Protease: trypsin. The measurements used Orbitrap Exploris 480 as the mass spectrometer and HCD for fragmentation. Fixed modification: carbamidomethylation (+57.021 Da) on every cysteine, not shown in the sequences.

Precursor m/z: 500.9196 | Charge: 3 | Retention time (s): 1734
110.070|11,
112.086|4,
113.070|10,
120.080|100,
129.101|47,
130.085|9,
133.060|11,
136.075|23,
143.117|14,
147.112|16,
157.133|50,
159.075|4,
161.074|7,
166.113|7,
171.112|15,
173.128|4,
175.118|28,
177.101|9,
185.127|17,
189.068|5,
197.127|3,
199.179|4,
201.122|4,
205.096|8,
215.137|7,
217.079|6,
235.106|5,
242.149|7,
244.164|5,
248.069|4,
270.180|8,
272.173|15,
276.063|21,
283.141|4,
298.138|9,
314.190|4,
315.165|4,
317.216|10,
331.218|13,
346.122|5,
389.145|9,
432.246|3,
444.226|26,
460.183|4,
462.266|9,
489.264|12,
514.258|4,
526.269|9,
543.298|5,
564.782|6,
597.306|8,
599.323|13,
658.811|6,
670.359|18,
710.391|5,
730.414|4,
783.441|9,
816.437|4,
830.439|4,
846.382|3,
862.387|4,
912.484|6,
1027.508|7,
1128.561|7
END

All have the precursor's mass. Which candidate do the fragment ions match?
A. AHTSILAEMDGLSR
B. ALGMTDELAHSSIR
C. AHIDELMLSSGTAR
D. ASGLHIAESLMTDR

B - ALGMTDELAHSSIR.

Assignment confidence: confident
Assignments:
y1	175.12
y4	462.27
y5	599.32
y6	670.36
y7	783.44
y8	912.48
y9	1027.51
y9(2+)	514.26
y10	1128.56
y10(2+)	564.78
y12(2+)	658.81
b2	185.13
b3	242.15
a2	157.13
internal TDE	346.12
imm H	110.07
imm R-NH3	112.09